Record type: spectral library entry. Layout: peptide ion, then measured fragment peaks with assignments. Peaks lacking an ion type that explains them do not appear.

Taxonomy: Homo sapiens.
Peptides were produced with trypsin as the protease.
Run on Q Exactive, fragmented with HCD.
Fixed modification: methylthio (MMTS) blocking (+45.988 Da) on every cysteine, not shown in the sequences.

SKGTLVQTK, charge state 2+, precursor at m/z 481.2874
72.0812 3 immonium V
74.0607 1 immonium T
84.0812 18 immonium K-NH3
86.0967 3 immonium L/I
101.0714 2 immonium Q
129.1023 100 y1-H2O
130.0862 4 y1-NH3
147.1128 5 y1
198.1230 3 b2-H2O
199.1079 2 b2-NH3
216.1334 9 b2
230.1501 3 y2-H2O
248.1594 6 y2
254.1499 10 GTL-H2O internal
272.1602 5 GTL internal
273.1572 1 b3
358.2075 5 y3-H2O
359.1893 6 y3-NH3
371.2277 4 GTLV internal
376.2192 5 y3
475.2858 4 y4
588.3704 2 y5
689.4209 2 y6
728.4262 1 y7-H2O
746.4424 15 y7
Conf.: almost certain, 99%